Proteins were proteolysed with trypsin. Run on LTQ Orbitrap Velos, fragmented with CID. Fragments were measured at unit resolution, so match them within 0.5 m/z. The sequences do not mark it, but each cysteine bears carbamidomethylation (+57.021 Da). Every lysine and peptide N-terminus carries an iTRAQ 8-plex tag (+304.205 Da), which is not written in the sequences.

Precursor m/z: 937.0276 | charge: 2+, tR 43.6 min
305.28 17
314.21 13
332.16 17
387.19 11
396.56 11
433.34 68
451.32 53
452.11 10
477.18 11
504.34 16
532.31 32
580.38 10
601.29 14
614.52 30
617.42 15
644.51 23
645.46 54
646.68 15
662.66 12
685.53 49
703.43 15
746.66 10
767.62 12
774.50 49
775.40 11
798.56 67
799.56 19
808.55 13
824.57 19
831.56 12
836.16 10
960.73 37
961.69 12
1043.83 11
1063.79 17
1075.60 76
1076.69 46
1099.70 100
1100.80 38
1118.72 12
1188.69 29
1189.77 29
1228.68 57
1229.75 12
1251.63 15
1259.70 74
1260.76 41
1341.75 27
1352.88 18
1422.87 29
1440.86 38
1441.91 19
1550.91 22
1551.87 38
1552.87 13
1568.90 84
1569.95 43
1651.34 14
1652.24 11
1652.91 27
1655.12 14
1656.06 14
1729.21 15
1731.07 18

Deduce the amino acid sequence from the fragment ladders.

Precursor m/z 937.0276, charge 2+, neutral mass 1872.041 Da.

y ions read from the C-terminal end; the starting point is water plus a proton (19.018):
y1 451.32: +432.30 = K(+304.21)
y2 614.52: +163.20 = Y
y3 685.53: +71.01 = A
y4 798.56: +113.03 = L/I
y(n) 1099.70: +301.14 = perhaps D + W (order unknown)
y(n) 1228.68: +128.98 = E
y(n) 1341.75: +113.07 = L/I
y(n) 1440.86: +99.11 = V
Delta (MH+ - last y): 432.19 = Q with the terminal +304.21

b ladder from the N-terminus, baseline proton = 1.007:
b1 433.34: +432.33 = Q with the terminal +304.21
b2 532.31: +98.97 = V
b3 645.46: +113.15 = L/I
b4 774.50: +129.04 = E
b5 831.56: +57.06 = G
b7 1075.60: +244.04 = perhaps D + E, or F + P, or L/I + M, or M(+15.99) + P (order unknown)
b8 1188.69: +113.09 = L/I
b9 1259.70: +71.01 = A
Subtracting water and the last b ion from MH+: 595.34 = perhaps K(+304.21) + Y (order unknown)

Combined: QVLEG[244.04 Da]LAYK. These steps give only the mass of each gap. L is written for L/I.

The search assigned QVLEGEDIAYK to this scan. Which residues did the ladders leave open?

ED weighs 244.070, for the gap of 244.04.
Its calculated mass is 1872.045 Da, and the precursor gives 1872.041.

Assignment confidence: 99%
Interpreted peaks:
1099.70 y(7)
1075.60 b(7)
1259.70 b(9)
433.34 b(1)
798.56 y(4)
1228.68 y(8)
645.46 b(3)
451.32 y(1)
774.50 b(4)
685.53 y(3)
1076.69 b(7) isotope
1260.76 b(9) isotope
1100.80 y(7) isotope
1440.86 y(10)
532.31 b(2)
614.52 y(2)
1422.87 b(10) or y(10)-H2O
1188.69 b(8)
1341.75 y(9)
1441.91 y(10) isotope
799.56 y(4) isotope
504.34 a(2)
617.42 a(3)
831.56 b(5)
1229.75 y(8) isotope
775.40 b(4) isotope